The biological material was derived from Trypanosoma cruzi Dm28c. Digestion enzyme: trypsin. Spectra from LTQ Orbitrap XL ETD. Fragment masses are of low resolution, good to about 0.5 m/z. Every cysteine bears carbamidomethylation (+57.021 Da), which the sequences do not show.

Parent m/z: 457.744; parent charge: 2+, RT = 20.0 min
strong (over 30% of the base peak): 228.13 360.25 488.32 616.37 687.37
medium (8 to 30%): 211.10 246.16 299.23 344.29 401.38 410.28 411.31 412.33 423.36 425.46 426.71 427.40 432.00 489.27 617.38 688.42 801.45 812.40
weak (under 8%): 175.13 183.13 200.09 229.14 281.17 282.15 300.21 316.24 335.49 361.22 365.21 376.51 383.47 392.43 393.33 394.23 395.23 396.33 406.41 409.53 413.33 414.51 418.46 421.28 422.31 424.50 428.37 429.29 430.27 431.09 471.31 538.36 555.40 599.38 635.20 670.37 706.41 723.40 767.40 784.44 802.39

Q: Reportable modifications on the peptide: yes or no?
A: No reportable modification.

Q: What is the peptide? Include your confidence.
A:
#1 LNAQQNAR (99%)

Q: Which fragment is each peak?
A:
| m/z | ion |
|---|---|
| 687.37 | y6 |
| 488.32 | y4 |
| 616.37 | y5 |
| 228.13 | b2 |
| 360.25 | y3 |
| 401.38 | y7++ |
| 688.42 | y6 isotope |
| 299.23 | b3 |
| 410.28 | b4-NH3 |
| 617.38 | y5 isotope |
| 344.29 | y6++ |
| 489.27 | y4 isotope |
| 211.10 | b2-NH3 |
| 801.45 | y7 |
| 427.40 | b4 |
| 246.16 | y2 |
| 175.13 | y1 |
| 471.31 | y4-NH3 |
| 282.15 | b3-NH3 |
| 538.36 | b5-NH3 |
| 670.37 | y6-NH3 |
| 599.38 | y5-NH3 |
| 555.40 | b5 |
| 281.17 | b3-H2O |
| 723.40 | b7-NH3 |
| 361.22 | y3 isotope |
| 784.44 | y7-NH3 |
| 802.39 | y7 isotope |

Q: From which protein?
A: Uncharacterized protein (TCDM_13217, V5CIX2), residues 192 to 199; it is shared, with other genes numbering 1.

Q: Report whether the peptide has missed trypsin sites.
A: No, none.

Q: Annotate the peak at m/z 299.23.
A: m/z 299.23: b3, the first 3 residues (LNA), charge 1+.

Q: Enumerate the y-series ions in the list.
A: y1, y2, y3, y4, y5, y6 and y7.